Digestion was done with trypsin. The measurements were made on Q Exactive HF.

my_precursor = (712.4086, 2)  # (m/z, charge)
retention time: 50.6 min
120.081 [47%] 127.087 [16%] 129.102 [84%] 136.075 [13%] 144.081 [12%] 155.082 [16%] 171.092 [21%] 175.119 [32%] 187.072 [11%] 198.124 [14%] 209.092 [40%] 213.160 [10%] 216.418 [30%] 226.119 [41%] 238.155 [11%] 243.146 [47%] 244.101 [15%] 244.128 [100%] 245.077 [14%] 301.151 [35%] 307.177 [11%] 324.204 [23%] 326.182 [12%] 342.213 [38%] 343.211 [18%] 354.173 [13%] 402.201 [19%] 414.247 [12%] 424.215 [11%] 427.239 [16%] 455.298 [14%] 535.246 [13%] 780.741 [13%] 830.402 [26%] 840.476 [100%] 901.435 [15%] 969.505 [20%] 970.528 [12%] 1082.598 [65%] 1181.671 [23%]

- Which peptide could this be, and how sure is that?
  - NKVLEPMVVAPAR	high, 95%

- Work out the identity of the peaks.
  y1 at 175.119; internal-VL at 213.160; b2-NH3 at 226.119; b2 at 243.146; b3-H2O at 324.204; y3-NH3 at 326.182; b3 at 342.213; y3 at 343.211; y4 at 414.247; internal-PMVV at 427.239; b4 at 455.298; y8 at 840.476; y9 at 969.505; y10 at 1082.598; y11 at 1181.671

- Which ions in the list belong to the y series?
  y1, y3, y4, y8, y9, y10 and y11.

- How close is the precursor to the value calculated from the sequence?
  The mass error is +0.7 ppm, as the calculated m/z is 712.4081.

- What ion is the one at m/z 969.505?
  The signal at m/z 969.505 corresponds to y9, namely the last 9 residues (EPMVVAPAR), charge 1+.

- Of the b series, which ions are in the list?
  b2, b3 and b4.